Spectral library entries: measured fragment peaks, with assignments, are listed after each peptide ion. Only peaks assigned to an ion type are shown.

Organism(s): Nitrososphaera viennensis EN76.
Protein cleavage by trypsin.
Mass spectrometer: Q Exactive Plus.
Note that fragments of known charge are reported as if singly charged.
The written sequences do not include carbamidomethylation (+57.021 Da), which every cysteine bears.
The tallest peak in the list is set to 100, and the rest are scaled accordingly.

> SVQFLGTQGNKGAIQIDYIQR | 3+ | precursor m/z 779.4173
<pre>
171.112(2) = int LG
175.118(16) = y1
186.123(2) = int KG
187.108(48) = b2
228.135(5) = int VQ
233.163(3) = int FL-CO
248.139(18) = int QF-CO
261.159(3) = int FL
276.134(14) = int QF
286.150(2) = y2-NH3
303.178(12) = y2
313.188(3) = int AIQ
315.166(91) = b3
389.219(5) = int QFL
416.262(5) = y3
428.223(2) = int QGNK
434.243(4) = a4
444.223(3) = b4-H2O
462.234(34) = b4
557.303(3) = b5-H2O
575.320(4) = b5
579.326(49) = y4
694.353(49) = y5
807.435(46) = y6
844.453(3) = y15-NH3 2+
852.953(11) = y15 2+
935.492(66) = y7
1011.545(17) = y18 2+
1048.576(33) = y8
1075.577(8) = y19 2+
1119.619(4) = y9
1176.640(64) = y10
1304.726(3) = y11
1475.791(24) = y13
1586.841(15) = y14-NH3
1743.904(14) = y16-H2O
1761.926(100) = y16
1857.005(5) = y17-H2O
1875.001(32) = y17
2133.111(8) = y19-NH3
</pre>
Probability correct: 99%

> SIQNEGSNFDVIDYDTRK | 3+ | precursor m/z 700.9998
<pre>
173.128(100) = a2
201.123(19) = b2
216.098(2) = int NE-CO
226.081(6) = int NE-H2O
243.107(5) = int QN
244.093(4) = int NE
263.103(2) = int FD
404.262(22) = y3
519.286(5) = y4
682.351(19) = y5
797.377(49) = y6
910.462(40) = y7
1009.531(10) = y8
1124.566(18) = y9
1529.719(9) = y13
1883.849(8) = y16-NH3
</pre>
Probability correct: 99%

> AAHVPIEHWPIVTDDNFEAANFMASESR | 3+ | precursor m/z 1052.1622
<pre>
237.135(9) = int HV
262.128(3) = b3-H2O
262.151(8) = y2
280.140(100) = b3
310.211(1) = int VPI
324.145(3) = int HW
351.214(15) = a4
379.209(52) = b4
391.196(1) = y3
428.228(2) = b8 2+
477.246(10) = int PIEH
478.228(9) = y4
549.258(9) = y5
589.345(1) = b6
663.324(29) = int PIEHW
675.873(2) = b12 2+
680.302(10) = y6
718.388(5) = b7
827.362(11) = y7
855.449(15) = b8
941.417(26) = y8
1012.450(27) = y9
1041.529(29) = b9
1083.488(36) = y10
1212.532(32) = y11
1251.668(12) = b11
1303.616(4) = b23 2+
1350.737(5) = b12
1359.600(11) = y12
1380.141(4) = y24-NH3 2+
1473.641(12) = y13
1588.654(12) = y14
1703.686(5) = y15
1795.879(10) = b16
1804.737(16) = y16
1903.827(5) = y17
2328.104(3) = b21
</pre>
Probability correct: 99%